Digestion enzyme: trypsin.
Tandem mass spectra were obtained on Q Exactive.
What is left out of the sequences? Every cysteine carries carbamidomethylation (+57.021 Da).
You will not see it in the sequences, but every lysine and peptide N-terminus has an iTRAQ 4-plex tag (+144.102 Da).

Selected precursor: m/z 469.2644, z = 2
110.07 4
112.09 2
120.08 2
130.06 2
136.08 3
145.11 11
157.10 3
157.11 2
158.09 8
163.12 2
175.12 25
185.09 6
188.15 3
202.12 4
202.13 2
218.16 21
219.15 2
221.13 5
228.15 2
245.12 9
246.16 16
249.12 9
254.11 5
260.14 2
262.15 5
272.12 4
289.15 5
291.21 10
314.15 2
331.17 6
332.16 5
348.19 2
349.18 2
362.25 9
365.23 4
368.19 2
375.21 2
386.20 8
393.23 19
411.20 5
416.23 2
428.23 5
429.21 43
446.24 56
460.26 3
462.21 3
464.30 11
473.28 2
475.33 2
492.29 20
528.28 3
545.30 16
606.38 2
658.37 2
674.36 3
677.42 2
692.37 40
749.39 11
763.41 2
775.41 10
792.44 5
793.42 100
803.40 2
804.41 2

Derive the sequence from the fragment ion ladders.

Neutral mass 936.514 Da (precursor m/z 469.2644, 2+).

The y ions, taken from the C-terminus, build up from water plus a proton (19.018):
y1 175.12: +156.10 = R
y2 262.15: +87.03 = S
y3 349.18: +87.03 = S
y4 446.24: +97.06 = P
y5 545.30: +99.06 = V
y6 692.37: +147.07 = F
The whole peptide (MH+) lies 245.15 above the last y ion, matching T with the terminal +144.10

b series, read from the N-terminus, starting from a proton (1.007):
b1 246.16: +245.15 = T with the terminal +144.10
b2 393.23: +147.07 = F
b3 492.29: +99.06 = V
b(n) 763.41: +271.12 = a gap that fits D + R (order open)
Delta mass, final b ion to full peptide (MH+ minus water): 156.10 = R

So the match is TFVPSSR, and its mass works out to 936.515 Da.

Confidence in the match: 0.99
Annotated peaks:
imm. R-NH3	112.09
imm. F	120.08
cleaved tag	145.11
internal-PS-CO	157.10
y1-H2O	157.11
y1-NH3	158.09
y1	175.12
internal-PS	185.09
a1	218.16
y2-NH3	245.12
b1	246.16
internal-PSS-H2O	254.11
y2	262.15
internal-PSS	272.12
y3-H2O	331.17
y3-NH3	332.16
y3	349.18
a2	365.23
b2-H2O	375.21
b2	393.23
y4-H2O	428.23
y4-NH3	429.21
y4	446.24
p-H2O^2	460.26
a3	464.30
b3	492.29
y5-NH3	528.28
y5	545.30
b5-H2O	658.37
y6-H2O	674.36
y6	692.37
b6	763.41